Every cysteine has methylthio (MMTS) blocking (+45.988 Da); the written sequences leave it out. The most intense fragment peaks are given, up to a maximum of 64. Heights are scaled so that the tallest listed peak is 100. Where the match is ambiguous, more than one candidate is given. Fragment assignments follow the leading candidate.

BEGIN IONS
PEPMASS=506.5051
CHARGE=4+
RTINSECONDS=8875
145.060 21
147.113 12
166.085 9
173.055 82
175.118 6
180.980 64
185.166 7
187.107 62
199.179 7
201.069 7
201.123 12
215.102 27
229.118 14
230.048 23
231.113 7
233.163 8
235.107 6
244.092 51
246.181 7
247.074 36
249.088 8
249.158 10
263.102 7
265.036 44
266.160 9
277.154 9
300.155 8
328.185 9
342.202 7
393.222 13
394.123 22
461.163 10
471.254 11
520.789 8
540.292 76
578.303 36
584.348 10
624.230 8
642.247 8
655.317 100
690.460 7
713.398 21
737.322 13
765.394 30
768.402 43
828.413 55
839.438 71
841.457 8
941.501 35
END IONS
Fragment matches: 147.11 [y1], 328.19 [int(IDV)], 342.20 [int(LID)], 394.12 [b3], 471.25 [y8^2], 520.79 [y9^2], 578.30 [y10^2], 584.35 [y5], 624.23 [b5-18], 713.40 [y6], 828.41 [y7], 941.50 [y8]
Assignment: YDDFTLIDVLDETAHKK
How sure: firm, 99%
Monoisotopic mass: 2021.9946 Da | Precursor mass error: -1.6 ppm | Backbone bonds with an ion: 8 of 16 | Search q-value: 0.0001 | From protein: Cytosolic iron-sulfur protein assembly protein 1 (CIA1, Q05583) | Protein positions: 43-59 | Observed mass: 2021.991 Da | Order taken from the database: Y1-D3, F4-I7, T13-K16

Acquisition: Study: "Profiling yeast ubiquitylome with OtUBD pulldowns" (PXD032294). Species: Saccharomyces cerevisiae. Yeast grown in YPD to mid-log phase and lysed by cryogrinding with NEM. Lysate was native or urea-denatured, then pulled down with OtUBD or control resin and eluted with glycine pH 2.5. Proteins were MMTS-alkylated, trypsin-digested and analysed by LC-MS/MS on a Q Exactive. Experimental condition: material: whole cell lysate, affinity pulldown eluate; medium: YPD; time: mid-exponential phase. enzyme=trypsin. For these measurements the instrument was Q Exactive.